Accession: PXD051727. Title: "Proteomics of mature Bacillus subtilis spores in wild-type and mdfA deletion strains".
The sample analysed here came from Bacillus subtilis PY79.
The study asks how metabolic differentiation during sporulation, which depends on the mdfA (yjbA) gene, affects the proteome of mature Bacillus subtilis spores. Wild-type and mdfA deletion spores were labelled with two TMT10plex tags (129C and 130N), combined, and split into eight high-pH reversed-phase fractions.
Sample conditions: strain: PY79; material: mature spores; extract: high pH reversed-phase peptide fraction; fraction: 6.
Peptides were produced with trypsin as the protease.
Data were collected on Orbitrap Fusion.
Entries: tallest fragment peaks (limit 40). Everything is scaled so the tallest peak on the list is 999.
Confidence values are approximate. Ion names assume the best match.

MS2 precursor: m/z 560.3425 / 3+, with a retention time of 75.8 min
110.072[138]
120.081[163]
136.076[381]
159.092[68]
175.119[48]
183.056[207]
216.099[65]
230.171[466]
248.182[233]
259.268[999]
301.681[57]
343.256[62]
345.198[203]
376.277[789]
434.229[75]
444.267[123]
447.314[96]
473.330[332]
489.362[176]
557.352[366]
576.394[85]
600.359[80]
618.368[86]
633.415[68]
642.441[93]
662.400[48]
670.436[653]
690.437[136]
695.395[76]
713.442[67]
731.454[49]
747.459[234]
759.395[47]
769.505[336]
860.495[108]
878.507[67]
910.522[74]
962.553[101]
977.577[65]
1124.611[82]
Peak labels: y1 +K(+229.16) (376.277), y2 +I (489.362), y3 +S (576.394), y4 +G (633.415), y5 +G (690.437), y6 +G (747.459), y7 +Y (910.522), b1 +(+229.16)-N(+0.98) (345.198), b2 +V (444.267), b3 +L (557.352), b4 +L (670.436), b5 +V (769.505), a4 (642.441), imm. Y (136.076), whole tag (230.171)
Leading candidate: (+229.16)-N(+0.98)VLLVYGGGSIK(+229.16) (0.99)
Monoisotopic mass: 1678.0071 Da | Precursor mass error: -0.9 ppm | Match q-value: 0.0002 | Order not fixed by the main ion series: none